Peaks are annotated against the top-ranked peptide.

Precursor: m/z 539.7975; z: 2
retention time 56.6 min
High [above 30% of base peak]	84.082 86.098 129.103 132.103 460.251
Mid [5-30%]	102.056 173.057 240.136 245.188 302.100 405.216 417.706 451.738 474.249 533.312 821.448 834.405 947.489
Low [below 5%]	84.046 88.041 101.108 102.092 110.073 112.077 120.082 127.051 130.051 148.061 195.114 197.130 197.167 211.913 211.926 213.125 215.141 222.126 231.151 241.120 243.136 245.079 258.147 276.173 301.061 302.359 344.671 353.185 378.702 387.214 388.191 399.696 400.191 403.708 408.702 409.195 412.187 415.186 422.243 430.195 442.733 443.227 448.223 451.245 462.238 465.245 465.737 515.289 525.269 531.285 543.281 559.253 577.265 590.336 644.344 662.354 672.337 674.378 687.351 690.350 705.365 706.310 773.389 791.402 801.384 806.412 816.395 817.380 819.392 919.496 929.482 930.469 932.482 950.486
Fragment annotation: 84.05 (imm E-H2O); 84.08 (imm K-NH3); 86.10 (imm L/I); 88.04 (imm D); 101.11 (a1); 102.06 (imm E); 120.08 (imm F); 132.10 (y1); 173.06 (int(GD)); 215.14 (int(EI-CO)); 240.14 (b2-H2O); 241.12 (b2-NH3); 243.14 (int(EI)); 245.08 (int(DE)); 245.19 (y2); 258.15 (b2); 276.17 (int(FK)); 302.10 (int(GDE)); 344.67 (b6-NH3²⁺); 353.19 (b6²⁺); 388.19 (b3-NH3); 405.22 (b3); 408.70 (b7-H2O²⁺); 409.20 (b7-NH3²⁺); 415.19 (int(GDEI)); 417.71 (b7²⁺); 430.20 (int(KGDE)); 448.22 (int(FKGD)); 462.24 (int(EFKG)); 465.25 (b8-H2O²⁺); 465.74 (b8-NH3²⁺); 474.25 (b8²⁺); 531.29 (parent-NH3²⁺); 533.31 (b4); 590.34 (b5); 674.38 (y6); 687.35 (b6-H2O); 705.37 (b6); 806.41 (a7); 816.40 (b7-H2O); 817.38 (b7-NH3); 821.45 (y7); 834.41 (b7); 919.50 (a8); 929.48 (b8-H2O); 930.47 (b8-NH3); 932.48 (y8-H2O); 947.49 (b8); 950.49 (y8)
Top hit: KEFKGDEIL - 0.99
Elemental formula: C49H79N11O16
Calculated mass: 1077.5706 Da
Backbone bonds with an ion: 8 of 8
Species: Homo sapiens
Order not shown by the fragments: none

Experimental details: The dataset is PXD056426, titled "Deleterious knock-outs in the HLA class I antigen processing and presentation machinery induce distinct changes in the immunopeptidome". This sample is of Homo sapiens origin. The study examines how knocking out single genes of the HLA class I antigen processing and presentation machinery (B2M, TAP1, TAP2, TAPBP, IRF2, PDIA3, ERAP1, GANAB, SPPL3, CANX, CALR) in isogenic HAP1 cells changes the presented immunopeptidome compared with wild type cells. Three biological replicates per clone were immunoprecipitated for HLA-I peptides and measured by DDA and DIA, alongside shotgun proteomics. Sample details: strain: HAP1; material: cultured cells; extract: HLA class I immunopeptides (W6/32 immunoprecipitation). Proteolytic digestion was not part of the sample preparation. Spectra were recorded on Q Exactive HF using HCD fragmentation.